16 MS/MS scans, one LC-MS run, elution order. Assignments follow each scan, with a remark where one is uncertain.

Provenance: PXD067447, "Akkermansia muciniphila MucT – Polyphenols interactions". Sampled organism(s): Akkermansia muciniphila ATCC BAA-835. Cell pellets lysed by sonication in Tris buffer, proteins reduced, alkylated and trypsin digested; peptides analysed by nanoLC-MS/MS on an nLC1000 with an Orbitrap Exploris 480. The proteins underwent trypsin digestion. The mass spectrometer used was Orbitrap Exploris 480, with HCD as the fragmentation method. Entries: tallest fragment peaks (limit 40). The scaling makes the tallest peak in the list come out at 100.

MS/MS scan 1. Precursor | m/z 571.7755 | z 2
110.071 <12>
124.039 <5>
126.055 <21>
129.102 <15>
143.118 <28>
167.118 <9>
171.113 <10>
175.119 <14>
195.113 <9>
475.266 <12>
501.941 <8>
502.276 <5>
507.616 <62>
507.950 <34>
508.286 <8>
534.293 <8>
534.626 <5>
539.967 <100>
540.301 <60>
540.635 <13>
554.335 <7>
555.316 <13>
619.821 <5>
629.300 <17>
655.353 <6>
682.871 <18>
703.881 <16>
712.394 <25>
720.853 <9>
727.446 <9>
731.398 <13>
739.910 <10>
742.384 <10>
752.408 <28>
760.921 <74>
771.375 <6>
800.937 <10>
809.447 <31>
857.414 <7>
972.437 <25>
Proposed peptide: AVDDLSTHER
Chance of being right: 99%
Mass error: +0.1 ppm; Measured neutral mass: 1141.536 Da
Identified fragments: 110.071 -> imm H, 143.118 -> a(2), 171.113 -> b(2), 175.119 -> y(1), 629.300 -> y(5), 742.384 -> y(6), 857.414 -> y(7), 972.437 -> y(8)

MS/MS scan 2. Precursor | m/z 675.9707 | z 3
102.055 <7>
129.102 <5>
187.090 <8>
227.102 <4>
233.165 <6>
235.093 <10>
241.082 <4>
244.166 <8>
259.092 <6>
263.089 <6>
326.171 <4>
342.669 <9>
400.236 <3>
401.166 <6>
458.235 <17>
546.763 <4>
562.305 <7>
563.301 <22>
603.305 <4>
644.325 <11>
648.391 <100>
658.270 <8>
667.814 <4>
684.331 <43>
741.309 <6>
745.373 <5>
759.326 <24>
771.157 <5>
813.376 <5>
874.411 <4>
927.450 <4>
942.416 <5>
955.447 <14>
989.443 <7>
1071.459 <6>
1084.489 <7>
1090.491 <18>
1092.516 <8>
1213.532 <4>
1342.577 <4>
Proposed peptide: RQEEDTPVEEEPEPEGR
Chance of being right: 90%
Mass error: -1.0 ppm; Measured neutral mass: 2024.890 Da
Identified fragments: 102.055 -> imm E, 326.171 -> int. PVE, 342.669 -> y(6)^2, 458.235 -> y(4), 684.331 -> y(6), 741.309 -> b(6)-18, 759.326 -> b(6), 813.376 -> y(7), 927.450 -> a(8), 942.416 -> y(8), 955.447 -> b(8), 1071.459 -> y(9), 1084.489 -> b(9), 1213.532 -> b(10), 1342.577 -> b(11)

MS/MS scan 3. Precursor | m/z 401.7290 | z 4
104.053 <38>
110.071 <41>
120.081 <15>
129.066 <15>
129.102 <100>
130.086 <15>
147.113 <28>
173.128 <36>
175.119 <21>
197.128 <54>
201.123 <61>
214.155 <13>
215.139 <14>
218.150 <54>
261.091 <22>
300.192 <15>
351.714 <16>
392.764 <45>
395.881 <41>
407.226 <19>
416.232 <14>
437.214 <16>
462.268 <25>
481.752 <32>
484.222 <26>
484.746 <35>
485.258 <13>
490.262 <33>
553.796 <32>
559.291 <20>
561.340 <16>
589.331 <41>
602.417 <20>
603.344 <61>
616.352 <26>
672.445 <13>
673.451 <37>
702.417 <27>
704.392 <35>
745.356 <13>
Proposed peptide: REALGQHPVEIVGAK
Chance of being right: 60%
Not ruled out: anything else (40%)
Measured neutral mass: 1602.887 Da
Identified fragments: 110.071 -> imm H, 129.102 -> y(1)-18, 130.086 -> y(1)-17, 147.113 -> y(1), 201.123 -> y(2)-17, 218.150 -> y(2), 559.291 -> b(10)^2

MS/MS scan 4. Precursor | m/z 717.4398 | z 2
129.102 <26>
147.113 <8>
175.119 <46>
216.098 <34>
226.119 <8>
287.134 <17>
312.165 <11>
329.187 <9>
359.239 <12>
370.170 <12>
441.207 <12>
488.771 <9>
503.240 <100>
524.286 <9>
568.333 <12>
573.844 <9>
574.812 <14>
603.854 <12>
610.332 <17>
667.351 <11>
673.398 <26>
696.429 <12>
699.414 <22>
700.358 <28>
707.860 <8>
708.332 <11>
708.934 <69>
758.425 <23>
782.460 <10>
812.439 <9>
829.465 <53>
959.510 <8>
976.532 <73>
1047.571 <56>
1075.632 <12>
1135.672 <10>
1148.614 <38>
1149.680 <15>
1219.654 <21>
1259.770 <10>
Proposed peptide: KRVHAQLLEALR
Chance of being right: 90%
Mass error: +1.7 ppm; Measured neutral mass: 1432.865 Da
Identified fragments: 175.119 -> y(1), 359.239 -> y(3), 573.844 -> b(10)^2, 696.429 -> y(6)-18, 708.934 -> p-17^2, 1075.632 -> b(9), 1149.680 -> y(10), 1259.770 -> b(11)
Probable second peptide in the scan: TNATAFANNLNKR, 2+, precursor 717.88. Ions: 216.098 -> b(2), 287.134 -> b(3), 758.425 -> y(6), 829.465 -> y(7), 976.532 -> y(8), 1047.571 -> y(9), 1148.614 -> y(10), 1219.654 -> y(11)

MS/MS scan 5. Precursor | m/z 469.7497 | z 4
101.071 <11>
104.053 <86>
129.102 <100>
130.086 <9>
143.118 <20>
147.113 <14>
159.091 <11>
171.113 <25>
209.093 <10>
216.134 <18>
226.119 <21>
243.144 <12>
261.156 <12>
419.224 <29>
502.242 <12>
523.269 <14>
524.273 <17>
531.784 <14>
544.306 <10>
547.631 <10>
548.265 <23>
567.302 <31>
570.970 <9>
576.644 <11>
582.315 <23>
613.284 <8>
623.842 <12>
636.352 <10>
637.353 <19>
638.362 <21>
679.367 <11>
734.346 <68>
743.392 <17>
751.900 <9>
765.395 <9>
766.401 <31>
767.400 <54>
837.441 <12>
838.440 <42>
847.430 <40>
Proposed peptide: MNKQQLASKIWESANK
Chance of being right: 99%
Mass error: +1.3 ppm; Measured neutral mass: 1874.970 Da
Identified fragments: 101.071 -> imm Q, 104.053 -> imm M, 129.102 -> y(1)-18, 130.086 -> y(1)-17, 147.113 -> y(1), 159.091 -> imm W, 216.134 -> int. SK, 243.144 -> y(2)-18, 261.156 -> y(2), 419.224 -> y(4), 502.242 -> b(4), 523.269 -> y(9)-17^2, 531.784 -> y(9)^2, 544.306 -> y(14)^3, 548.265 -> y(5), 567.302 -> y(10)^2, 582.315 -> y(15)^3, 623.842 -> y(11)^2, 734.346 -> y(6), 743.392 -> b(6), 751.900 -> y(13)^2, 847.430 -> y(7)

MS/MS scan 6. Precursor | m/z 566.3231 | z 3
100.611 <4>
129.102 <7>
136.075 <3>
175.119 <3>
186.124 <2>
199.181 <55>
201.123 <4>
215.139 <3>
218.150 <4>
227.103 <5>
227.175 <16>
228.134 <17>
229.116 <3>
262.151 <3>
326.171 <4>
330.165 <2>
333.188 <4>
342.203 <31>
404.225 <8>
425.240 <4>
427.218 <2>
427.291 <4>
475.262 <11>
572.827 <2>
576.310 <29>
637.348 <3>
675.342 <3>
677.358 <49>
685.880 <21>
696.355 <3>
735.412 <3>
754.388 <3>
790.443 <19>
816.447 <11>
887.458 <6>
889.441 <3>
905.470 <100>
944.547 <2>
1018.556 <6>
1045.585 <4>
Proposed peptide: INVPEVTKPLSVSDAK
Chance of being right: 99%
Mass error: +4.0 ppm; Measured neutral mass: 1695.947 Da
Identified fragments: 129.102 -> y(1)-18, 201.123 -> y(2)-17, 218.150 -> y(2), 228.134 -> b(2), 326.171 -> int. VPE, 330.165 -> int. EVT, 425.240 -> int. VPEV, 427.218 -> int. PEVT, 572.827 -> y(11)^2, 637.348 -> y(12)^2, 677.358 -> y(13)-17^2, 685.880 -> y(13)^2, 735.412 -> y(14)^2, 816.447 -> y(8), 944.547 -> y(9), 1045.585 -> y(10)

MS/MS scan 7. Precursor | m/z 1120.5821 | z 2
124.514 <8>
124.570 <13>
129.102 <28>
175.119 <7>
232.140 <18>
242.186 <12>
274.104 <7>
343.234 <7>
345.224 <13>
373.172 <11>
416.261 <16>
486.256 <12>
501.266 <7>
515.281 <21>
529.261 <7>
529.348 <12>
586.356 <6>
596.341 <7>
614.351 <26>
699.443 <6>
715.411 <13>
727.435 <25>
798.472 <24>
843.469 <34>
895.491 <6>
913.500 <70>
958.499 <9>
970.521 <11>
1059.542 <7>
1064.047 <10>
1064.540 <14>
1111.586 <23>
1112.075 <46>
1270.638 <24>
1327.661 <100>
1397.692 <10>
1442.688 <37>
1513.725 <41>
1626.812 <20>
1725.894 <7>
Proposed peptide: IKTGDVLADGPNTDQGELALGR
Chance of being right: 99%
Mass error: +2.3 ppm; Measured neutral mass: 2239.150 Da
Identified fragments: 175.119 -> y(1), 232.140 -> y(2), 242.186 -> b(2), 274.104 -> int. TGD, 343.234 -> b(3), 345.224 -> y(3), 373.172 -> int. TGDV, 416.261 -> y(4), 515.281 -> b(5), 529.348 -> y(5), 586.356 -> a(6), 596.341 -> b(6)-18, 614.351 -> b(6), 699.443 -> a(7), 715.411 -> y(7), 727.435 -> b(7), 798.472 -> b(8), 843.469 -> y(8), 895.491 -> b(9)-18, 913.500 -> b(9), 958.499 -> y(9), 970.521 -> b(10), 1059.542 -> y(10), 1064.047 -> y(21)^2, 1064.540 -> y(21)^2 13C, 1112.075 -> p-17^2, 1270.638 -> y(12), 1327.661 -> y(13), 1397.692 -> b(14), 1442.688 -> y(14), 1513.725 -> y(15), 1626.812 -> y(16)

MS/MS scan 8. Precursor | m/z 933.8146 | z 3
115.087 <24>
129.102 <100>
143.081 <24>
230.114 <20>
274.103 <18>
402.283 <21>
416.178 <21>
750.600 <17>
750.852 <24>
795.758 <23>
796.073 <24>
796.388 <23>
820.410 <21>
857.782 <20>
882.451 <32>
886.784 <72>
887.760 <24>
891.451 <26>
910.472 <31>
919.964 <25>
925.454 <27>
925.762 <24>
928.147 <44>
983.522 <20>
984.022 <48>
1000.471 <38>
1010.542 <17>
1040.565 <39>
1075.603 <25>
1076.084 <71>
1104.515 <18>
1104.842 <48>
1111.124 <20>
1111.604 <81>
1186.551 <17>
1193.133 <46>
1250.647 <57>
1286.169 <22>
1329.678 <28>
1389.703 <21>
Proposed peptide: AASADYAALKQAHISQYKSMFDRVK
Chance of being right: 90%
Mass error: +1.6 ppm; Measured neutral mass: 2798.422 Da
Identified fragments: 115.087 -> a(2), 129.102 -> y(1)-18, 143.081 -> b(2), 230.114 -> b(3), 402.283 -> y(3), 416.178 -> b(5), 882.451 -> y(7), 910.472 -> y(15)-18^2, 983.522 -> y(16)^2, 1010.542 -> y(8)

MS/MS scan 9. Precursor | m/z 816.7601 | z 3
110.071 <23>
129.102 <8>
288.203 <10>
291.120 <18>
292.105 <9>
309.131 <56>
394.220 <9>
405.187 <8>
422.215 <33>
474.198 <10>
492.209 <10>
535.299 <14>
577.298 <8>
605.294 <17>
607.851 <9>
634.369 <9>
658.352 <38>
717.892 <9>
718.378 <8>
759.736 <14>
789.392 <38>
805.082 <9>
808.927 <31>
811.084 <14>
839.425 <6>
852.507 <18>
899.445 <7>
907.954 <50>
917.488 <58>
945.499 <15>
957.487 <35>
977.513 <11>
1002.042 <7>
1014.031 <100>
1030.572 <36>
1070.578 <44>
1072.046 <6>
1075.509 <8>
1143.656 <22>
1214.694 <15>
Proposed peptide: GNHIIVPGRDMQYDGVLRLTGH
Chance of being right: 60%
Not ruled out: anything else (40%)
Measured neutral mass: 2447.258 Da
Identified fragments: 110.071 -> imm H, 291.120 -> b(3)-18, 292.105 -> b(3)-17, 309.131 -> b(3), 394.220 -> a(4), 405.187 -> b(4)-17, 422.215 -> b(4), 535.299 -> b(5), 634.369 -> b(6), 759.736 -> y(20)^3, 811.084 -> p-17^3, 852.507 -> y(8), 899.445 -> y(16)-17^2, 907.954 -> y(16)^2, 957.487 -> y(17)^2, 1014.031 -> y(18)^2, 1070.578 -> y(19)^2

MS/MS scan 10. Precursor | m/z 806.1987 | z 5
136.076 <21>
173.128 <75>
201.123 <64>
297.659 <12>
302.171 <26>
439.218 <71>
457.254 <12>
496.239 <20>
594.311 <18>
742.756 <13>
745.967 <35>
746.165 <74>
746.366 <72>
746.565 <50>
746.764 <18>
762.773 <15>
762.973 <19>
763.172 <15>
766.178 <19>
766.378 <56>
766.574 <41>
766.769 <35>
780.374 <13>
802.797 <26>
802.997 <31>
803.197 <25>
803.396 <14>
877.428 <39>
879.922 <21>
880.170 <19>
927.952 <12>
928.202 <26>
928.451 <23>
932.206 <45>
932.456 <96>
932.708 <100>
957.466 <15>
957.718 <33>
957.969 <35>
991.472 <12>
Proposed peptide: SLTPLFKTGEHQDFKNRSLYYAFYENPGEHNAPR
Chance of being right: 60%
Not ruled out: anything else (40%)
Measured neutral mass: 4025.957 Da
Identified fragments: 136.076 -> imm Y, 173.128 -> a(2), 201.123 -> b(2), 297.659 -> y(5)^2, 302.171 -> b(3), 439.218 -> y(8)^2, 457.254 -> y(4), 496.239 -> y(9)^2, 594.311 -> y(5), 745.967 -> y(31)^5, 746.165 -> y(31)^5 13C, 746.366 -> y(31)^5 13C2, 746.565 -> y(31)^5 13C3, 766.178 -> y(32)^5, 766.378 -> y(32)^5 13C, 766.574 -> y(32)^5 13C2, 766.769 -> y(32)^5 13C3, 780.374 -> y(7), 802.797 -> p-17^5, 802.997 -> p-17^5 13C, 803.197 -> p-17^5 13C2, 803.396 -> p-17^5 13C3, 877.428 -> y(8), 991.472 -> y(9)

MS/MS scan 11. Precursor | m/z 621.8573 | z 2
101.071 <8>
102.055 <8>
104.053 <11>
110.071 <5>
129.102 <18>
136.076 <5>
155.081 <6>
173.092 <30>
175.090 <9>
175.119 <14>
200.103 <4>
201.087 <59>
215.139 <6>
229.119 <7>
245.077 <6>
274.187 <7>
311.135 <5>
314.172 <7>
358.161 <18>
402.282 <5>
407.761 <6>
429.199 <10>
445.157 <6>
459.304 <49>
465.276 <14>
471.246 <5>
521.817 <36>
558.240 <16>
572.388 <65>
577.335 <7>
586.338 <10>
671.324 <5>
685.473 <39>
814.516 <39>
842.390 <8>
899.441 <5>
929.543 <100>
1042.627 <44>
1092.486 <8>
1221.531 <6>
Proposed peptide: AEIDEILGKVR
Chance of being right: 99%
Mass error: +1.7 ppm; Measured neutral mass: 1241.700 Da
Identified fragments: 102.055 -> imm E, 173.092 -> a(2), 175.119 -> y(1), 201.087 -> b(2), 229.119 -> int. ID, 245.077 -> int. DE, 274.187 -> y(2), 314.172 -> b(3), 358.161 -> int. EID, 402.282 -> y(3), 407.761 -> y(7)^2, 429.199 -> b(4), 459.304 -> y(4), 465.276 -> y(8)^2, 471.246 -> int. IDEI, 521.817 -> y(9)^2, 558.240 -> b(5), 572.388 -> y(5), 577.335 -> y(10)-18^2, 586.338 -> y(10)^2, 671.324 -> b(6), 685.473 -> y(6), 814.516 -> y(7), 929.543 -> y(8), 1042.627 -> y(9)

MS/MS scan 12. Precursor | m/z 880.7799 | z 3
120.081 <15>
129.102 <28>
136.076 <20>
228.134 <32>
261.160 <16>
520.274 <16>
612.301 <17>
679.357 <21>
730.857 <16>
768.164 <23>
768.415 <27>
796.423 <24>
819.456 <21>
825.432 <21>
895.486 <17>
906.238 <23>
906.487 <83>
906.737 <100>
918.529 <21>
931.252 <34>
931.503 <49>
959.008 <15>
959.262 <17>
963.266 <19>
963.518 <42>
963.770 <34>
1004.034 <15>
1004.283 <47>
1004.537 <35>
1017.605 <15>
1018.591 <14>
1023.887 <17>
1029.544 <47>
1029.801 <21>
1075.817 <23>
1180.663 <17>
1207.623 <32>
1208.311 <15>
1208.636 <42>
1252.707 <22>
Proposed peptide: SIKEEHDDVYTAPFLVALWHNR
Chance of being right: 60%
Not ruled out: anything else (40%)
Measured neutral mass: 2639.318 Da
Identified fragments: 120.081 -> imm F, 136.076 -> imm Y, 612.301 -> y(4), 796.423 -> y(6), 895.486 -> y(7), 1252.707 -> y(10)

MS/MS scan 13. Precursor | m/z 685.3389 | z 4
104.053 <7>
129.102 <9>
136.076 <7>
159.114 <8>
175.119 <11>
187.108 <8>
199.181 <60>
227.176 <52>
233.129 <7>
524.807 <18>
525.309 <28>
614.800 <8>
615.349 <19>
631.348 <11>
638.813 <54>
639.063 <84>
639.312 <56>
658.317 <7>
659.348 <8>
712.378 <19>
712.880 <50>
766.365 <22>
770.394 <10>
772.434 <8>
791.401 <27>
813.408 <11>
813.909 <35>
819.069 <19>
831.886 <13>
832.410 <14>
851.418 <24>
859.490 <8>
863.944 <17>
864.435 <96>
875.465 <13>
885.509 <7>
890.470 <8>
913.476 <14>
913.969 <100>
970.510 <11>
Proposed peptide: VSPPSSTADRVEQFLCMVGSQSEKR
Chance of being right: 60%
Not ruled out: anything else (40%)
Measured neutral mass: 2737.326 Da
Identified fragments: 104.053 -> imm M, 159.114 -> a(2), 175.119 -> y(1), 187.108 -> b(2), 638.813 -> y(23)^4, 639.063 -> y(23)^4 13C, 639.312 -> y(23)^4 13C2, 791.401 -> y(7), 819.069 -> y(22)^3, 851.418 -> y(23)^3, 890.470 -> y(8)

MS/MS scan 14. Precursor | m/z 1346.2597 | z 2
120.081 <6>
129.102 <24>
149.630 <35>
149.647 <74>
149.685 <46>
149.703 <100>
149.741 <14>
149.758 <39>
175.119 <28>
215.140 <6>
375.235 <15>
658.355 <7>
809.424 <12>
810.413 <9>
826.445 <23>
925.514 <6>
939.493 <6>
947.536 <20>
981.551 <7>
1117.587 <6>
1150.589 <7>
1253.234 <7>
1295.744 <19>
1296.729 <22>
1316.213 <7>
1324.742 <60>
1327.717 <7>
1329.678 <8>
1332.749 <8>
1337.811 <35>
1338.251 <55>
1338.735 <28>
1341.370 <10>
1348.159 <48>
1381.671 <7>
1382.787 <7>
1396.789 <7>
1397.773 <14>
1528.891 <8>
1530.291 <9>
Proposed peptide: TIASVVVEALRQEGLLSVPAGPETVR
Chance of being right: 90%
Mass error: +3.0 ppm; Measured neutral mass: 2690.505 Da
Identified fragments: 175.119 -> y(1), 215.140 -> b(2), 375.235 -> y(3), 658.355 -> y(6), 809.424 -> y(8)-17, 826.445 -> y(8), 925.514 -> y(9), 1295.744 -> y(13), 1396.789 -> b(13)

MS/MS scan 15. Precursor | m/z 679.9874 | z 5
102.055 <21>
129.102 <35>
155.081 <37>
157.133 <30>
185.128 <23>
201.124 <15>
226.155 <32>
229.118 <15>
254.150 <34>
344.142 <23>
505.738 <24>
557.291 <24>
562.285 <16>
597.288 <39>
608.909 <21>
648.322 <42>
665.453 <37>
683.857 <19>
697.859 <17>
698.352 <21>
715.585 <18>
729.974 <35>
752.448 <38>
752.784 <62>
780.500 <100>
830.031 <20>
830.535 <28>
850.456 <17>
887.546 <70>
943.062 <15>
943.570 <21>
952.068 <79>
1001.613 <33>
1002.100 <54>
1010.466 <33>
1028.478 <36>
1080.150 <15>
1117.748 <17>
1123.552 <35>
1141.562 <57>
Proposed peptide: IAGAQHEFSSLPGVVEDVTEIVLNLKKVKFK
Chance of being right: 90%
Mass error: +4.2 ppm; Measured neutral mass: 3394.901 Da
Identified fragments: 102.055 -> imm E, 129.102 -> y(1)-18, 155.081 -> int. PG, 157.133 -> a(2), 185.128 -> b(2), 201.124 -> int. SL, 229.118 -> int. VE, 254.150 -> int. PGV, 505.738 -> b(10)-18^2, 562.285 -> b(11)-18^2, 597.288 -> int. PGVVED, 608.909 -> y(10)^2, 648.322 -> b(13)^2, 665.453 -> y(11)^2, 697.859 -> b(14)^2, 729.974 -> y(12)^2, 752.448 -> y(20)^3, 752.784 -> y(20)^3 13C, 780.500 -> y(13)^2, 830.031 -> y(14)^2, 830.535 -> y(14)^2 13C, 887.546 -> y(15)^2, 943.062 -> y(16)-18^2, 943.570 -> y(16)-18^2 13C, 952.068 -> y(16)^2, 1010.466 -> b(10)-18, 1028.478 -> b(10), 1117.748 -> y(9), 1123.552 -> b(11)-18, 1141.562 -> b(11)

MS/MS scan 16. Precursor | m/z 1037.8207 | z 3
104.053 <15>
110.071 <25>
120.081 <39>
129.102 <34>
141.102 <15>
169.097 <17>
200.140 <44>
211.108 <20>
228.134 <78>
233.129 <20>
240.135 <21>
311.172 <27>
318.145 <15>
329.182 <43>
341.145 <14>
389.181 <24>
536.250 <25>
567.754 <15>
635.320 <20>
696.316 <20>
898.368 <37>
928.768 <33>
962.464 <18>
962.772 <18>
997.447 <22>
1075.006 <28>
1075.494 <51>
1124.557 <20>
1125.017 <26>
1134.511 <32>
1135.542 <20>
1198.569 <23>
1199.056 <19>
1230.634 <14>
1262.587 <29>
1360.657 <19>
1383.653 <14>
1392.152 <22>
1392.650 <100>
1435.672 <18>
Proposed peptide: NLTPYGAFVGLEEGIDGMIHVSDM[+15.9949]SWTR
Chance of being right: 90%
Mass error: -2.4 ppm; Measured neutral mass: 3110.440 Da
Identified fragments: 104.053 -> imm M, 110.071 -> imm H, 120.081 -> imm F, 200.140 -> a(2), 211.108 -> b(2)-17, 228.134 -> b(2), 311.172 -> b(3)-18, 318.145 -> int. PYG, 329.182 -> b(3), 389.181 -> int. PYGA, 536.250 -> int. PYGAF, 567.754 -> y(9)^2, 635.320 -> int. PYGAFV, 696.316 -> y(5), 898.368 -> y(7), 997.447 -> y(8), 1075.006 -> y(19)^2, 1134.511 -> y(9), 1383.653 -> y(25)-17^2, 1392.152 -> y(25)^2, 1435.672 -> y(12)